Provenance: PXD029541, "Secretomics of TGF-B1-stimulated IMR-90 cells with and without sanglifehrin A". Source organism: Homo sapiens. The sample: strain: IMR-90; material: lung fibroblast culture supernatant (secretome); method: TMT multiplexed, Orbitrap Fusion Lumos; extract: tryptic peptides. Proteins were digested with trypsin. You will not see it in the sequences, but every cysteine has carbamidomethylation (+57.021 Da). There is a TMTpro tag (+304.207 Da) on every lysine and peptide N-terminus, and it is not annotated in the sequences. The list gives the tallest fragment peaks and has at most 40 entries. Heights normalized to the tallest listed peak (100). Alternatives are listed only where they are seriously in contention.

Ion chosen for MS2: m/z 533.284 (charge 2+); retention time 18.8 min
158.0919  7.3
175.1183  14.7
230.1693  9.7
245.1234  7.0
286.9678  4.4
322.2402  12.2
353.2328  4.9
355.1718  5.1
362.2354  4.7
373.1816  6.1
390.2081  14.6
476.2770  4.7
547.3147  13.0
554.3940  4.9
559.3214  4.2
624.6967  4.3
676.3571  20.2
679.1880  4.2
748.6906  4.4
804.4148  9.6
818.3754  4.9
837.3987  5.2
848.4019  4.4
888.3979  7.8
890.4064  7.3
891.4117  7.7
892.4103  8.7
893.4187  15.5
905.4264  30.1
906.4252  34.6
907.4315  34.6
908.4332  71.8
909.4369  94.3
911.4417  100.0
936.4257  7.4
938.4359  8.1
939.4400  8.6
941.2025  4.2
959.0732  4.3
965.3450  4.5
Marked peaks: 175.1183 y1 +R; 390.2081 y3 +QS; 362.2354 b1 +G; 476.2770 b2 +N; 547.3147 b3 +A; 676.3571 b4 +E; 804.4148 b5 +Q; 158.0919 y1-NH3; 245.1234 y2-NH3; 373.1816 y3-NH3
Leading candidate: GNAEQSR
P(correct): 0.99
PTMs: only the fixed ones
Calculated monoisotopic mass: 1064.5535 Da
Backbone bonds with an ion: 6 of 6
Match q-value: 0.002
Source protein: Antithrombin-III (SERPINC1, P41361)
Order taken from the database: none